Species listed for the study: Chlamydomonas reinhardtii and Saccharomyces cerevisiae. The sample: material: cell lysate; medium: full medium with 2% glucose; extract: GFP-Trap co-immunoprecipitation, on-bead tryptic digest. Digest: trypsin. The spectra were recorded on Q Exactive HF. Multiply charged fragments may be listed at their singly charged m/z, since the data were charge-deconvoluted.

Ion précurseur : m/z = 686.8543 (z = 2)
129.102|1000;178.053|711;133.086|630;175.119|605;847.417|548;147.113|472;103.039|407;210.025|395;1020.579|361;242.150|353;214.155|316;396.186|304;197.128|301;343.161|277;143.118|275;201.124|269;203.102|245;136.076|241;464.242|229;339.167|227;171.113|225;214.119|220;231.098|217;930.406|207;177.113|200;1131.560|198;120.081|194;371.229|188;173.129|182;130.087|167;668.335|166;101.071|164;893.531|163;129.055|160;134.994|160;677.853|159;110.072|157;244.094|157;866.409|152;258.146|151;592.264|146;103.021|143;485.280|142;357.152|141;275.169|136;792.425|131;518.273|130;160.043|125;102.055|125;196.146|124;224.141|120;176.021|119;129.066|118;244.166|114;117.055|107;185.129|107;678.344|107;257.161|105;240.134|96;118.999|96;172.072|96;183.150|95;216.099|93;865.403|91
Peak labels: a1 (101.07), immonium E (102.06), y1-H2O (129.10), y1-NH3 (130.09), y1 (147.11), a2 (214.16), b2-H2O (224.14), b2 (242.15), y2-H2O (257.16), y2-NH3 (258.15), y2 (275.17), b3-NH3 (339.17), y3-NH3 (371.23), b4-NH3 (396.19), precursor-H2O^2 (677.85), precursor-NH3^2 (678.34), y7 (847.42), y10 (1131.56)
Plausible peptides:
- QLNGISEDQLQK, probability 0.90
PTMs: none
Elemental formula: C57H97N17O22
Calculated mass: 1371.6994 Da
Error: -3.9 ppm
Matched intensity: 33%
From protein: Uncharacterized protein YMR209C (YMR209C, Q03648)
Position in protein: 112-123
Protein's organism: Saccharomyces cerevisiae
Precursor neutral mass: 1371.694 Da
Residues whose order the peaks leave open: Q1-L2, N3-I5, S6-L10